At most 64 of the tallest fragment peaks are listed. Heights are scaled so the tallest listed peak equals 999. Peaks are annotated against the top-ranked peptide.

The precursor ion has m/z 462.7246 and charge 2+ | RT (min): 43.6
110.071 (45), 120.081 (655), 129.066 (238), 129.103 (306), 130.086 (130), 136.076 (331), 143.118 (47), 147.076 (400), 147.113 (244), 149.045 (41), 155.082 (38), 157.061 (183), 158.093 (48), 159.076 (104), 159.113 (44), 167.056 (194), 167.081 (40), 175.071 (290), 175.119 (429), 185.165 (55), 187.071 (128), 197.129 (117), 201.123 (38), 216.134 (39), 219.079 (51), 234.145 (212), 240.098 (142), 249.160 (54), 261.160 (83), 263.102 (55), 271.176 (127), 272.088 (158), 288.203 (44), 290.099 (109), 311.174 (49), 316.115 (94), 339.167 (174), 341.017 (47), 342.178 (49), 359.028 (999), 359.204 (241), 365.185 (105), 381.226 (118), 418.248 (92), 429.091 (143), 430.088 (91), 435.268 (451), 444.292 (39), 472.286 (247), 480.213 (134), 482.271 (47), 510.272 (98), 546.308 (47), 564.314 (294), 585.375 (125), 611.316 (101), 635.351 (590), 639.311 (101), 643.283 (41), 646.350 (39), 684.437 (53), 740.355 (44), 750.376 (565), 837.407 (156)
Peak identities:
175.12 → y(1)
288.20 → y(2)
435.27 → y(3)
564.31 → y(4)
635.35 → y(5)
750.38 → y(6)
837.41 → y(7)
175.07 → b(2)
290.10 → b(3)
158.09 → y(1)-NH3
271.18 → y(2)-NH3
418.25 → y(3)-NH3
546.31 → y(4)-H2O
157.06 → b(2)-H2O
272.09 → b(3)-H2O
147.08 → a(2)
159.08 → internal DA-CO
187.07 → internal DA
261.16 → internal FL
316.12 → internal DAE
120.08 → imm. F
Best hit: SSDAEFLR
P(correct): 99%
Lower-ranked matches: none
Molecular formula: C39H61N11O15
Error: -0.2 ppm
Cleavages seen: 7 of 7
From protein: Thioredoxin domain-containing protein (LOC101254614, A0A3Q7HI59)
Residues: 63-70
Taxon: Solanum lycopersicum
Order taken from the database: none

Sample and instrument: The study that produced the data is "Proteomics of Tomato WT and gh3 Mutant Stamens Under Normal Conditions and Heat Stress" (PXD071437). Source organism: Solanum lycopersicum. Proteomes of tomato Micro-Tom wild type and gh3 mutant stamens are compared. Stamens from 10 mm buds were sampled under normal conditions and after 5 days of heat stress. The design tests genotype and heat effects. Experimental condition: strain: Micro-Tom; material: stamens from 10 mm floral buds. Peptides were produced with trypsin as the protease. Spectra were acquired on Q Exactive.